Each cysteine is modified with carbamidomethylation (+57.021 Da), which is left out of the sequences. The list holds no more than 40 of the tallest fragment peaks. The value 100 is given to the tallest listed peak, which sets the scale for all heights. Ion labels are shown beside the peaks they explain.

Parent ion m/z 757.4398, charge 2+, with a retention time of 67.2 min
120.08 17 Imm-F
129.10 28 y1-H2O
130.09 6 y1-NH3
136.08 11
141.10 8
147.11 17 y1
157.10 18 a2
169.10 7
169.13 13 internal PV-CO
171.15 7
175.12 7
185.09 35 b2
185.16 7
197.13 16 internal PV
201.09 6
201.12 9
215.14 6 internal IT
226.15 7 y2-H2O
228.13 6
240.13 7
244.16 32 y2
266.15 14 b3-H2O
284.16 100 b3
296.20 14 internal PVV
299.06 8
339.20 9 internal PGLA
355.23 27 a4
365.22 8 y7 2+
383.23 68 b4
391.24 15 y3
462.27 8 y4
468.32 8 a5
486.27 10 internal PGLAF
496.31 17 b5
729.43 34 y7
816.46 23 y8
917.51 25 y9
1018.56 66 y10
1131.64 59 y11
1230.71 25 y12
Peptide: SPVVITTSPGLAFPK, 99%
Modifications: none; Chemical formula: C71H116N16O20; Theoretical neutral mass: 1512.8552 Da; Precursor mass error: +6.5 ppm; Explained intensity: 90%; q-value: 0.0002; Protein match: Carnitine O-acetyltransferase (CRAT, A0A2B4RRY8); Species: Stylophora pistillata; Measured neutral mass: 1512.865 Da; Residues whose order the peaks leave open: S1-P2, P9-L11

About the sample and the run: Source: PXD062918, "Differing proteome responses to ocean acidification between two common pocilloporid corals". The sample is from Stylophora pistillata. Sample conditions: material: whole body tissue; treatment: seawater pCO2 ~480 ppm (control); time: 62 days; medium: seawater at 28 C; method: Q Exactive HF, label-free. The sample was digested using trypsin. The data were collected using HCD fragmentation.